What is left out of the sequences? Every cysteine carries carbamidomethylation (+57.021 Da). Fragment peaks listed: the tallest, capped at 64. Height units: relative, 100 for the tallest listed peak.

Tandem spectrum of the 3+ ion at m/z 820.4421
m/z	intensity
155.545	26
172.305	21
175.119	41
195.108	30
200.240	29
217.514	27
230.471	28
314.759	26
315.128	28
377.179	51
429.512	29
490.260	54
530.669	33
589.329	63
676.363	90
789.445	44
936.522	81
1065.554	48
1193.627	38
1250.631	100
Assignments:
* 175.119 = y1
* 377.179 = y3
* 490.260 = y4
* 589.329 = y5
* 676.363 = y6
* 789.445 = y7
* 936.522 = y8
* 1065.554 = y9
* 1193.627 = y10
* 1250.631 = y11
* 315.128 = GQE internal
Plausible peptides:
- SAPSLAVVGVTGAVGQEFLSVLSDR (90%)
Mods: none | Elemental formula: C108H179N29O36 | Precursor error: -0.9 ppm | Explained intensity: 72% | Bonds covered: 10 of 24 | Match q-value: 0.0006 | Peptide ends: one end was not made by the enzyme

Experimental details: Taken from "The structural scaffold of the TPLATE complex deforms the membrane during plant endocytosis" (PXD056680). The biological material was derived from Arabidopsis thaliana. The digestion used trypsin.